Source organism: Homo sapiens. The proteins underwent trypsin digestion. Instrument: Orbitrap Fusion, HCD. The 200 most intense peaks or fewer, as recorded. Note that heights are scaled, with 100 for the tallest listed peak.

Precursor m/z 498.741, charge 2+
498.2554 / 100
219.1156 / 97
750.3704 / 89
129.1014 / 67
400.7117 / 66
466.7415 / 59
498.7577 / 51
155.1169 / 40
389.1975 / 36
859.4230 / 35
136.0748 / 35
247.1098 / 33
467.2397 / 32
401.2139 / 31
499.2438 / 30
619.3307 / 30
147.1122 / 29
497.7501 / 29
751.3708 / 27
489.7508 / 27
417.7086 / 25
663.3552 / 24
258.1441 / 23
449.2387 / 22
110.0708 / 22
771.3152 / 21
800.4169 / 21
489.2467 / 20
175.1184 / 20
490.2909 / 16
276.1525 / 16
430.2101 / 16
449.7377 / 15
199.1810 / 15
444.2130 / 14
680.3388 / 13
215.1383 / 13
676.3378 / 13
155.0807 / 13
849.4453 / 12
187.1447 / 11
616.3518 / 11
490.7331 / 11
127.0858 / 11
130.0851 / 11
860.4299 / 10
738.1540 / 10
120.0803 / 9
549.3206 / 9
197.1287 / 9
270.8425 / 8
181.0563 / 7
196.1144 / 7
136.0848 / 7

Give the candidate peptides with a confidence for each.
- M[+15.9949]VMETIEK - 0.99

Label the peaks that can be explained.
219.1156 (a2) | 750.3704 (y6) | 129.1014 (y1-H2O) | 466.7415 (prec-CH4SO++) | 247.1098 (b2) | 467.2397 (prec-CH4SO++ isotope) | 619.3307 (y5) | 147.1122 (y1) | 751.3708 (y6 isotope) | 258.1441 (y2-H2O) | 490.2909 (y4) | 276.1525 (y2) | 849.4453 (y7) | 130.0851 (y1-NH3)

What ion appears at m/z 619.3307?
For m/z 619.3307, the assignment is y5: the last 5 residues (ETIEK), charge 1+.

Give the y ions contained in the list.
y1, y2, y4, y5, y6 and y7.